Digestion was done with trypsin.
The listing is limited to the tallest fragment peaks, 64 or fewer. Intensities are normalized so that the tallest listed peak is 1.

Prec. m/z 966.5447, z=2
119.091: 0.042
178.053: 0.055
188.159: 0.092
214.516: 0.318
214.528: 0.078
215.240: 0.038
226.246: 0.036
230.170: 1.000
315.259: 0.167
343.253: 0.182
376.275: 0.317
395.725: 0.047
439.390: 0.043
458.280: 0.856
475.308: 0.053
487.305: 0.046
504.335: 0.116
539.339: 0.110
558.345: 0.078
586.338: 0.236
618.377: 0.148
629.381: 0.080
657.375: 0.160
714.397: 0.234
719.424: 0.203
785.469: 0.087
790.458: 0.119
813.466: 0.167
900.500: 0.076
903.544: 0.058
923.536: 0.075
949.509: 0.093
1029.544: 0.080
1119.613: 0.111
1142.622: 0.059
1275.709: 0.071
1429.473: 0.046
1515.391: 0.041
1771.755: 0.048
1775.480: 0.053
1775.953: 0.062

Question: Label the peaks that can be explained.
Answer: 376.275 y1 +K[TMT6plex]; 504.335 y2 +Q; 618.377 y3 +N; 719.424 y4 +T; 790.458 y5 +A; 903.544 y6 +L; 1119.613 y8 +SE; 1275.709 y10 +GV; 343.253 b1 +[TMT6plex]-L; 458.280 b2 +D; 586.338 b3 +Q; 657.375 b4 +A; 714.397 b5 +G; 813.466 b6 +V; 900.500 b7 +S; 1029.544 b8 +E; 1142.622 b9 +L; 487.305 y2-NH3; 315.259 a1; 558.345 a3; 629.381 a4; 785.469 a6; 230.170 tag ion

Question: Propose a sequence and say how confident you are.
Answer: [TMT6plex]-LDQAGVSELATNQK[TMT6plex] - almost certain

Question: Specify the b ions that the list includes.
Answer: b1, b2, b3, b4, b5, b6, b7, b8 and b9.

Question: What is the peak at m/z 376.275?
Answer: m/z 376.275 is assigned as y1, that is, the last residue (K), charge 1+.